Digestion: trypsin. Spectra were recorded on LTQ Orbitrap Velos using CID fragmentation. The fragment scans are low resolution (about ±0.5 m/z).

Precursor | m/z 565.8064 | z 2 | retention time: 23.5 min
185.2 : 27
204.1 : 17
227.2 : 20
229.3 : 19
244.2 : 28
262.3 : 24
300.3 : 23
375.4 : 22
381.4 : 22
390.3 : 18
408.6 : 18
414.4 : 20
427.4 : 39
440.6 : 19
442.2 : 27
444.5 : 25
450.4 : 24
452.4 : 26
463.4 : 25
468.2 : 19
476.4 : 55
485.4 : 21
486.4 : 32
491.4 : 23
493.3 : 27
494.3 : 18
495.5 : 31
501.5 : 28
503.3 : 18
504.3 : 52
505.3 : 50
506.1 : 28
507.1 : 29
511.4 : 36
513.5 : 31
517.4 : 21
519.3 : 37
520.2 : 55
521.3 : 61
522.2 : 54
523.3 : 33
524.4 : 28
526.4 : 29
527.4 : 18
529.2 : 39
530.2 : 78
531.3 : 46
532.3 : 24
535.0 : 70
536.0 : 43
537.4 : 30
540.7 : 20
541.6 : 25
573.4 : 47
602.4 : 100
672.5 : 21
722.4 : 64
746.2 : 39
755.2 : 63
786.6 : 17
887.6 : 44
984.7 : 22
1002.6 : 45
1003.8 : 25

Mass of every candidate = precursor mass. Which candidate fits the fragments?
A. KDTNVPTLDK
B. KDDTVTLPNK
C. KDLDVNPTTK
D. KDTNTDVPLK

A, namely KDTNVPTLDK. Compare the matched b and y ions: 12 for A, 6 for B, 7 for C and 8 for D.

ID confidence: 0.99
Explained peaks:
ion	m/z
y2	262.3
y3	375.4
y4	476.4
y5	573.4
y6	672.5
y7	786.6
y8	887.6
y8(2+)	444.5
y9	1002.6
b2	244.2
b2-NH3	227.2
b4-NH3	442.2
y9 iso1	1003.8